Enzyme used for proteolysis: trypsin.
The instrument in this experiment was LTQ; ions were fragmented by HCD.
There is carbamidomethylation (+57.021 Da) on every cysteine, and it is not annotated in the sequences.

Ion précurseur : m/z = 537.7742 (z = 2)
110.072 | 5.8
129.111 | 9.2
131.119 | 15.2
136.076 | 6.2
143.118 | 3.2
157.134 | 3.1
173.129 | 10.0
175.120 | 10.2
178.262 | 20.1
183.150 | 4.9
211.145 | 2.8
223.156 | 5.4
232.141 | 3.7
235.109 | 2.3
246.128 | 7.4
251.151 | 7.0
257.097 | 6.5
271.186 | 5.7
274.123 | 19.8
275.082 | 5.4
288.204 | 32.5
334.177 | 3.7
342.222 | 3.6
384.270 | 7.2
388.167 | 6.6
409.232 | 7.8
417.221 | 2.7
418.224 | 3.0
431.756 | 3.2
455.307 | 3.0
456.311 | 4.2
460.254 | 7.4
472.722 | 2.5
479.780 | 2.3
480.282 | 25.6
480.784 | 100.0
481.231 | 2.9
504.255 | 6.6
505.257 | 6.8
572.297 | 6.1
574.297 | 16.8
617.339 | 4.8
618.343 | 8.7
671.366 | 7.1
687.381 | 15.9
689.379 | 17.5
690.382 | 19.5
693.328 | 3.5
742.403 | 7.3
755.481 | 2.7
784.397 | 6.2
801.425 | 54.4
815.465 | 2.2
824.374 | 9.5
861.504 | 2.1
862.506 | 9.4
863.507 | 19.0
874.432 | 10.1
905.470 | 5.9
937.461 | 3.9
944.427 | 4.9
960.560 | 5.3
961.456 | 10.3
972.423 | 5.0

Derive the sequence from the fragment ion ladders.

For precursor m/z 537.7742 and charge 2+: neutral mass 1073.534 Da.

Starting from water plus a proton (19.018), the y series reads from the C-terminus:
y1 175.120: +156.102 = R
y2 288.204: +113.084 = L/I
y4 460.254: +172.050 = a gap consistent with D + G
y5 574.297: +114.043 = N
y6 687.381: +113.084 = L/I
y7 801.425: +114.044 = N
y8 961.456: +160.031 = C(+57.02)
End of the y ladder to MH+: 113.09 = L/I

b series | from N-terminus | start H+ (1.007):
b2 274.123: +273.116 = a gap consistent with C(+57.02) + L/I, or S + W
b3 388.167: +114.044 = N

From these steps alone: LCNLN[gap 172.050]LR. Each L may be isoleucine.

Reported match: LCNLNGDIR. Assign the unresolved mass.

172.050 Da is GD, whose residues add up to 172.048.
The whole peptide comes to 1073.529 Da, against 1073.534 measured.

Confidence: 99%
What each peak is:
175.120  y1
288.204  y2
460.254  y4
574.297  y5
687.381  y6
801.425  y7
961.456  y8
481.231  y8^2
274.123  b2
388.167  b3
784.397  y7-17
944.427  y8-17
472.722  y8-17^2
246.128  a2
Probably co-isolated: GIYAVYPHR (2+, m/z 538.29): b3 334.177, y3 409.232, y4 572.297, y5 671.366, y6 742.403, y7 905.470